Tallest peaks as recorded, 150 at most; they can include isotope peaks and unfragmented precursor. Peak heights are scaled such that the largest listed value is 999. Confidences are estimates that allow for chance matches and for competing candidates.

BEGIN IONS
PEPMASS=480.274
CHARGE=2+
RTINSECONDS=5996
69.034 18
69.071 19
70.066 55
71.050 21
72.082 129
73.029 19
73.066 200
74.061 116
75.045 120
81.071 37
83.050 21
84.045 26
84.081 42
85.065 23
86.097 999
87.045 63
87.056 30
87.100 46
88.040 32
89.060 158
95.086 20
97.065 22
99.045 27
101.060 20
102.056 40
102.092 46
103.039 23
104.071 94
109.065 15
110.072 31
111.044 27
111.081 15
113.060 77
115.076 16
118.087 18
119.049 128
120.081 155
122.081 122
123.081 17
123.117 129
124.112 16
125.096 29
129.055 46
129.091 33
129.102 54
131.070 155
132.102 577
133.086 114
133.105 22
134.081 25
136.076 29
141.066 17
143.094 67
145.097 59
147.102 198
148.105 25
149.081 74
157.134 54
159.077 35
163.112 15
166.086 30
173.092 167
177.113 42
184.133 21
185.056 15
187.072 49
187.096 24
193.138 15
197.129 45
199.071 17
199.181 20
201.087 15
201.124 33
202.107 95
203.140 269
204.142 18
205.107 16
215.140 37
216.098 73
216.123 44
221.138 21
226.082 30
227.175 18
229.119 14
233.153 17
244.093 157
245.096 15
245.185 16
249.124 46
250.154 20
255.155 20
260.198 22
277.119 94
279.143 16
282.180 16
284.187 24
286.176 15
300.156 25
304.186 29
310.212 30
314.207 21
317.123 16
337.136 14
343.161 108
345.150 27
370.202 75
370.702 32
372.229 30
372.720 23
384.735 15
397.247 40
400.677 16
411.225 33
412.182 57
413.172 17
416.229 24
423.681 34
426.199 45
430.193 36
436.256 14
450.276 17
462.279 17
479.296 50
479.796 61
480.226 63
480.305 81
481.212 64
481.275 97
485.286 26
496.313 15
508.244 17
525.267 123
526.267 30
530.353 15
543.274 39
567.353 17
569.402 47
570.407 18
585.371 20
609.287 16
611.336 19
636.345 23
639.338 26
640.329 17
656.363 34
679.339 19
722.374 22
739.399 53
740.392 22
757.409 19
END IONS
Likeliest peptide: NEVSLLTAL
Estimated probability: 99%
Could also be: -
Monoisotopic mass: 958.5335 Da; Intensity explained: 38%; Bond coverage: 7 of 8; Source protein: Peroxisome proliferator-activated receptor gamma coactivator-related protein 1 (PPRC1, Q5VV67); Position in protein: 123-131; Protein's organism: Homo sapiens; Residues whose order the peaks leave open: N1-E2
Peaks accounted for:
m/z 72.082: imm. V
m/z 74.061: imm. T
m/z 84.045: imm. E-H2O
m/z 86.097: imm. L/I
m/z 87.056: a1
m/z 87.100: imm. L/I isotope
m/z 102.056: imm. E
m/z 132.102: y1
m/z 133.105: y1 isotope
m/z 203.140: y2
m/z 204.142: y2 isotope
m/z 216.098: a2
m/z 226.082: b2-H2O
m/z 244.093: b2
m/z 245.096: b2 isotope
m/z 286.176: y3-H2O
m/z 304.186: y3
m/z 314.207: internal SLL
m/z 343.161: b3
m/z 412.182: b4-H2O
m/z 413.172: b4-NH3
m/z 430.193: b4
m/z 525.267: b5-H2O
m/z 526.267: b5-H2O isotope
m/z 530.353: y5
m/z 543.274: b5
m/z 639.338: b6-NH3
m/z 656.363: b6
m/z 739.399: b7-H2O
m/z 757.409: b7

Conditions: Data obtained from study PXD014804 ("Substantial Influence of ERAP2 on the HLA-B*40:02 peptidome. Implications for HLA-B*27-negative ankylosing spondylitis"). Taxonomy: Homo sapiens. Experimental condition: strain: HMy2.C1R transfected with HLA-B*40:02; material: B lymphoblastoid cells; extract: HLA class I-bound peptides (W6/32 immunoaffinity, acid elution). Protease digestion: not performed. Fragmentation was carried out by HCD, with Q Exactive as the instrument.